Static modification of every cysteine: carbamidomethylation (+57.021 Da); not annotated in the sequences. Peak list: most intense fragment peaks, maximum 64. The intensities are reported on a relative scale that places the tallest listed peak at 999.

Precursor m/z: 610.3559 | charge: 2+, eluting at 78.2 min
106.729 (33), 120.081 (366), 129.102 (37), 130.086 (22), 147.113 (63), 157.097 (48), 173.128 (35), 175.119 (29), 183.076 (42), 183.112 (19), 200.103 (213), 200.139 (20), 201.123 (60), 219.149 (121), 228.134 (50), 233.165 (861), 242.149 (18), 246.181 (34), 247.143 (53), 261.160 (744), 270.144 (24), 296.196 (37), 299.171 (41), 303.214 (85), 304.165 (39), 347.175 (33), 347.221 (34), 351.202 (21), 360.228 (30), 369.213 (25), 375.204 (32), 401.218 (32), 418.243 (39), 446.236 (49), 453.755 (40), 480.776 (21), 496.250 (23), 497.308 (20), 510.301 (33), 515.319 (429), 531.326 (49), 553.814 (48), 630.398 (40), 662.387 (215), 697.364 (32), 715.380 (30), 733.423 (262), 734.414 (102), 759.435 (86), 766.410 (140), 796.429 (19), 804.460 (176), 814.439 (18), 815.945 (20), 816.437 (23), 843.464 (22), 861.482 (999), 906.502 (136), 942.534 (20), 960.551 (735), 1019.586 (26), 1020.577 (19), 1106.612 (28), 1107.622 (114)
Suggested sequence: ISIFEVIDKR, very strong, 99%
Modified residues: none
Error: +0.0 ppm
Precursor neutral mass: 1218.697 Da
Order taken from the database: none
Assignments: 120.081 imm(F), 173.128 a2, 175.119 y1, 183.112 b2-H2O, 201.123 b2, 296.196 b3-H2O, 303.214 y2, 401.218 y3-NH3, 418.243 y3, 453.755 y7^2, 510.301 y8^2, 531.326 y4, 553.814 y9^2, 630.398 y5, 759.435 y6, 906.502 y7, 1019.586 y8, 1106.612 y9
Likely co-fragmented peptide: IFVGAAFPATVK, 2+, precursor 610.86. Ions: 147.113 y1, 246.181 y2, 261.160 b2, 360.228 b3, 515.319 y5, 662.387 y6, 733.423 y7, 804.460 y8, 861.482 y9, 960.551 y10, 1107.622 y11

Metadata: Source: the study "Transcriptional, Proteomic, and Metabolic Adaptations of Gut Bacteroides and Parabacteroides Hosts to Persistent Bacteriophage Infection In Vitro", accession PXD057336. Cleaved with trypsin. The instrument in this experiment was Orbitrap Exploris 480; ions were fragmented by HCD.